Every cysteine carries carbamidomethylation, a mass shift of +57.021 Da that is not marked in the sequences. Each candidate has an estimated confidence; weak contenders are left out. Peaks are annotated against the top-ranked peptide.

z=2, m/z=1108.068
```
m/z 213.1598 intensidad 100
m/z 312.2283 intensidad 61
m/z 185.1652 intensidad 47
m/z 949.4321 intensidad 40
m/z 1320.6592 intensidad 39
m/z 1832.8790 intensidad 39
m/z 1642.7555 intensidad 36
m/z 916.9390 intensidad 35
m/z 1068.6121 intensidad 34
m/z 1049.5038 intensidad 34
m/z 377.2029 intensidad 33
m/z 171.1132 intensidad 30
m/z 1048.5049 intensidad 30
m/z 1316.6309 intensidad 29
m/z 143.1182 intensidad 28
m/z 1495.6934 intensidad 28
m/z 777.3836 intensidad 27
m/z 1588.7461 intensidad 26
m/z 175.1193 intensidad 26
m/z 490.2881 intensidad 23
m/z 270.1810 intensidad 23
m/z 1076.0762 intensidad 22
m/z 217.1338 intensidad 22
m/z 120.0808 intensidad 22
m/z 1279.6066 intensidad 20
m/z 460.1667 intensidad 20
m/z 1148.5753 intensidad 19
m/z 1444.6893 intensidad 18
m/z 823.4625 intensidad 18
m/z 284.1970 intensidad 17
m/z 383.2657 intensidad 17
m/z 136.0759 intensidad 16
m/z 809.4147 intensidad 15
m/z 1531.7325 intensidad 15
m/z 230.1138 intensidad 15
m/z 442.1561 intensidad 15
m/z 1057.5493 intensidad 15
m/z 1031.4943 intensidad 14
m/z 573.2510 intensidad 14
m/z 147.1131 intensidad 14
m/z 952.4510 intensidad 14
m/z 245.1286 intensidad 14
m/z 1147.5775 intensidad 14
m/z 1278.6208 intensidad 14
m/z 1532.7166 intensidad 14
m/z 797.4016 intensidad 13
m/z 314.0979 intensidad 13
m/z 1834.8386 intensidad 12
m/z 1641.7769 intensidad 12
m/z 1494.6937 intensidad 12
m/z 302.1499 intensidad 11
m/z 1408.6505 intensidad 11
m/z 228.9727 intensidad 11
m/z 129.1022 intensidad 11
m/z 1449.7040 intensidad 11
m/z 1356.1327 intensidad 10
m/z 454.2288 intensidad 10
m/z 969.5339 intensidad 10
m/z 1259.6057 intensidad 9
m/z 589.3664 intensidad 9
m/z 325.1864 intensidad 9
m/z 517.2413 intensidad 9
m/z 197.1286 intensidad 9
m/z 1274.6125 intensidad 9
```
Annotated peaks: -
Peptide call: unidentified

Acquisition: Experimental condition: organism: Metallosphaera javensis; material: whole cells; treatment: none (host monoculture). Cleavage enzyme: trypsin. How were the spectra acquired? On Orbitrap Exploris 480, using HCD.